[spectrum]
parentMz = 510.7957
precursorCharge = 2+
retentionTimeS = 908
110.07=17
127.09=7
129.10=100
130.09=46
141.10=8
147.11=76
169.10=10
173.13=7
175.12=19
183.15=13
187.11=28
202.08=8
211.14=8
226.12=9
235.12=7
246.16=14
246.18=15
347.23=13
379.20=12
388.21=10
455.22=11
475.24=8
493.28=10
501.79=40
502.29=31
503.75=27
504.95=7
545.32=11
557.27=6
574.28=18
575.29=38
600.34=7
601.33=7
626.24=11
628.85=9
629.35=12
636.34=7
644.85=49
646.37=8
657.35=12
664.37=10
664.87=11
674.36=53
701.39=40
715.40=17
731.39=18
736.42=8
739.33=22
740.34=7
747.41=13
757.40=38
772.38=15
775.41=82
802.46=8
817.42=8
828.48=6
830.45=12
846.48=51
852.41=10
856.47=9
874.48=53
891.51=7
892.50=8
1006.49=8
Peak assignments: 147.11 -> y1 +K; 246.18 -> y2 +V; 347.23 -> y3 +T; 736.42 -> y6 +FLE; 545.32 -> b4; 674.36 -> b5 +E; 775.41 -> b6 +T; 388.21 -> b6 2+; 874.48 -> b7 +V; 129.10 -> y1-H2O; 130.09 -> y1-NH3; 757.40 -> b6-H2O; 379.20 -> b6-H2O 2+; 856.47 -> b7-H2O; 646.37 -> a5; 747.41 -> a6; 846.48 -> a7; 501.79 -> precursor-H2O 2+; 502.29 -> precursor-NH3 2+
Ranking:
#1 QRFLETVK (confidence 99%)
Precursor mass error: +0.5 ppm
Matched intensity: 53%
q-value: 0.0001
Source protein: 30S ribosomal protein S1 (Amuc_0247, B2UME1)
Measured neutral mass: 1019.577 Da

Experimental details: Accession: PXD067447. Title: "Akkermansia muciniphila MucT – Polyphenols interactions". This sample is of Akkermansia muciniphila ATCC BAA-835 origin. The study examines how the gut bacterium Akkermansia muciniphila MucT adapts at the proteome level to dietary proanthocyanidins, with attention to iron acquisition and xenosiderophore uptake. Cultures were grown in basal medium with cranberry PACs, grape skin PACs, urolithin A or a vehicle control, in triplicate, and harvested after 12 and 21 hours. The sample: strain: MucT (ATCC BAA-835); material: cells; medium: basal medium; treatment: vehicle control; time: 12 h. Peptides were produced with trypsin as the protease. MS2 spectra: HCD, acquired on Orbitrap Exploris 480.